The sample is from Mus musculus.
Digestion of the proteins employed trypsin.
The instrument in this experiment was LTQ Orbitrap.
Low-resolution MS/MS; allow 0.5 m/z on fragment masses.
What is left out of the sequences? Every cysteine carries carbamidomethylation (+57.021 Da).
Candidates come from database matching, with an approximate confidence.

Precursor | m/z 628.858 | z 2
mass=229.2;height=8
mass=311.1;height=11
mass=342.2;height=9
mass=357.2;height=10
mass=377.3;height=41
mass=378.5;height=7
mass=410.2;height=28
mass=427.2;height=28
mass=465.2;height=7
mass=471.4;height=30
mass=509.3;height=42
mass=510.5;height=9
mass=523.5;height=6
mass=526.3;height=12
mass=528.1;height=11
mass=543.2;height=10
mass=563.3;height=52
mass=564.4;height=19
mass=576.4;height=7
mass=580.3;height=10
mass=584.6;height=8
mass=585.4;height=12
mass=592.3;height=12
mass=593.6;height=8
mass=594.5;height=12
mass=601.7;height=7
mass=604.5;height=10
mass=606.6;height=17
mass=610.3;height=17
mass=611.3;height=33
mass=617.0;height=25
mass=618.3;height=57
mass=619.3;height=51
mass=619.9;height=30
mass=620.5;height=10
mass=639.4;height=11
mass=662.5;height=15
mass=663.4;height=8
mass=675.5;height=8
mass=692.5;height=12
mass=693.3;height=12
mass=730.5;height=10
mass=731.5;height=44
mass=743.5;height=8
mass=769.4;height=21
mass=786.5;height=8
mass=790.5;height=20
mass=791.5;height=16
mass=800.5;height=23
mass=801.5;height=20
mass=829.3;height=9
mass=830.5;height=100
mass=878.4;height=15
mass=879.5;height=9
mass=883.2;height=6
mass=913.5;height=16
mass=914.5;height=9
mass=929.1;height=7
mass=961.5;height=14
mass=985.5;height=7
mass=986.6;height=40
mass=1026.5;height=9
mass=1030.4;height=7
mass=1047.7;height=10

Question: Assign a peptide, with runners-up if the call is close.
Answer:
* GNVGVVLFNFGK(+6.02): 0.99

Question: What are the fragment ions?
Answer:
* 311.1 = b4-NH3
* 357.2 = y3
* 410.2 = b5-NH3
* 427.2 = b5
* 465.2 = y8(2+)
* 471.4 = y4
* 509.3 = b6-NH3
* 510.5 = b6-NH3+i
* 526.3 = b6
* 618.3 = y5
* 619.9 = parent-H2O(2+)
* 639.4 = b7
* 731.5 = y6
* 769.4 = b8-NH3
* 786.5 = b8
* 830.5 = y7
* 986.6 = y9
* 1047.7 = b10

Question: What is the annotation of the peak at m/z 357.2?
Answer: mz=357.2; ion=y3; description=the last 3 residues (FGK), charge 1+

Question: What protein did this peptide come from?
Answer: Deoxyuridine 5'-triphosphate nucleotidohydrolase (Dut, Q9CQ43), residues 105 to 116.

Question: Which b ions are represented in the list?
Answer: b5, b6, b7, b8 and b10.

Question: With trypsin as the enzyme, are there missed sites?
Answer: No missed cleavages.